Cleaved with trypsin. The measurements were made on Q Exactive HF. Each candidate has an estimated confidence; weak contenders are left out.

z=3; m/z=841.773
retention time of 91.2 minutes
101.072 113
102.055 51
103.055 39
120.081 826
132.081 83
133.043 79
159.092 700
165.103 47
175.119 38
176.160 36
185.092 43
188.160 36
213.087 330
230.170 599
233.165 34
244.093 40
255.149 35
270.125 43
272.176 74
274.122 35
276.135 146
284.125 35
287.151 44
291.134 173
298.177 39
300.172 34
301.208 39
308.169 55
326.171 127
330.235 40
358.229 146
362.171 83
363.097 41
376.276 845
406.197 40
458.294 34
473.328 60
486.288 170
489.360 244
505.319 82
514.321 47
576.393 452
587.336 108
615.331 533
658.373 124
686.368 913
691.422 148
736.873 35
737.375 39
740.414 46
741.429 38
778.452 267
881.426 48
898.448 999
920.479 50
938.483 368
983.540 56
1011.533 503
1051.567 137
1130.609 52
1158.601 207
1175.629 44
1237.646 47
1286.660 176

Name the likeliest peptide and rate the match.
1) [TMT6plex]-QQEAPDLFQWLC[Carbamidomethyl]SDSLK[TMT6plex] - 0.99

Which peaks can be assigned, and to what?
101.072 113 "immonium Q"
102.055 51 "immonium E"
103.055 39 "?"
120.081 826 "immonium F"
132.081 83 "?"
133.043 79 "immonium C(cam)"
159.092 700 "immonium W"
165.103 47 "?"
175.119 38 "?"
176.160 36 "?"
185.092 43 "PD-CO internal"
188.160 36 "?"
213.087 330 "PD internal"
230.170 599 "intact tag"
233.165 34 "?"
244.093 40 "?"
255.149 35 "?"
270.125 43 "?"
272.176 74 "WL-CO internal"
274.122 35 "LC[Carbamidomethyl] internal"
276.135 146 "FQ internal"
284.125 35 "APD internal"
287.151 44 "?"
291.134 173 "?"
298.177 39 "?"
300.172 34 "WL internal"
301.208 39 "?"
308.169 55 "?"
326.171 127 "PDL internal"
330.235 40 "a1"
358.229 146 "b1"
362.171 83 "?"
363.097 41 "C[Carbamidomethyl]SD internal"
376.276 845 "y1"
406.197 40 "?"
458.294 34 "a2"
473.328 60 "?"
486.288 170 "b2"
489.360 244 "y2"
505.319 82 "?"
514.321 47 "?"
576.393 452 "y3"
587.336 108 "a3"
615.331 533 "b3"
658.373 124 "a4"
686.368 913 "b4"
691.422 148 "y4"
736.873 35 "?"
737.375 39 "?"
740.414 46 "?"
741.429 38 "?"
778.452 267 "y5"
881.426 48 "b6-NH3"
898.448 999 "b6"
920.479 50 "y6-H2O"
938.483 368 "y6"
983.540 56 "a7"
1011.533 503 "b7"
1051.567 137 "y7"
1130.609 52 "a8"
1158.601 207 "b8"
1175.629 44 "?"
1237.646 47 "y8"
1286.660 176 "b9"

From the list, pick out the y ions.
y1, y2, y3, y4, y5, y6, y7 and y8.